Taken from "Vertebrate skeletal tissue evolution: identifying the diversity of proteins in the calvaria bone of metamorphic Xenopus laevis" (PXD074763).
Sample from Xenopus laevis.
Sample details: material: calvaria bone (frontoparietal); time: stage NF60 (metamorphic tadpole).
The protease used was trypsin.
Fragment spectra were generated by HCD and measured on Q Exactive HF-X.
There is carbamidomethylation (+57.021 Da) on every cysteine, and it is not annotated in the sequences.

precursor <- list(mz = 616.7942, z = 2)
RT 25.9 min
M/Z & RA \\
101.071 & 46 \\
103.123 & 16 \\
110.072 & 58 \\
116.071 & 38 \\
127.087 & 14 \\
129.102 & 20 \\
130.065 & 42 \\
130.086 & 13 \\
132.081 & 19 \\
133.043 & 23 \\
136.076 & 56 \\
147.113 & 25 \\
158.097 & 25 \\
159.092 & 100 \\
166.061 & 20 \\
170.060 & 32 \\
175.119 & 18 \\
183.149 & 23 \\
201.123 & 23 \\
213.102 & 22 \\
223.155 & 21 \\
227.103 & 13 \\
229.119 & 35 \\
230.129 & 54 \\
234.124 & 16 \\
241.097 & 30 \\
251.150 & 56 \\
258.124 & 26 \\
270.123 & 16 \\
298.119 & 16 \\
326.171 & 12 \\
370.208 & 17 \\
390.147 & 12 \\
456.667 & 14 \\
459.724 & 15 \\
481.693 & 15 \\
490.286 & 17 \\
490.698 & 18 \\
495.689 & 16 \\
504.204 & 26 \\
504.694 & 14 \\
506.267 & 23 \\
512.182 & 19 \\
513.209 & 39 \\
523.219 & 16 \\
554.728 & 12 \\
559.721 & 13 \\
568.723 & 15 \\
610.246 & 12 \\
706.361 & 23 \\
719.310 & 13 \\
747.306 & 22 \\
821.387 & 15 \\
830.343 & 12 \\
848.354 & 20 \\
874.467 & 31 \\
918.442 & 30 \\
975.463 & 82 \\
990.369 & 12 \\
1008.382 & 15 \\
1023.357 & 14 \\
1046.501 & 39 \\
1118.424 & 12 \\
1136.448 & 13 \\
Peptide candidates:
  WAGPDSETLEK: confident
Mods: none; Formula: C54H81N13O20; Precursor mass error: +1.4 ppm; Share of listed intensity explained: 29%; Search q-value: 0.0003; Neutral mass: 1231.574 Da
Fragment assignments: 159.092 [W immonium], 975.463 [y9], 230.129 [a2], 1046.501 [y10], 918.442 [y8], 258.124 [b2], 147.113 [y1], 706.361 [y6], 129.102 [y1-H2O], 490.286 [y4], 821.387 [y7], 459.724 [y8++], 130.086 [y1-NH3]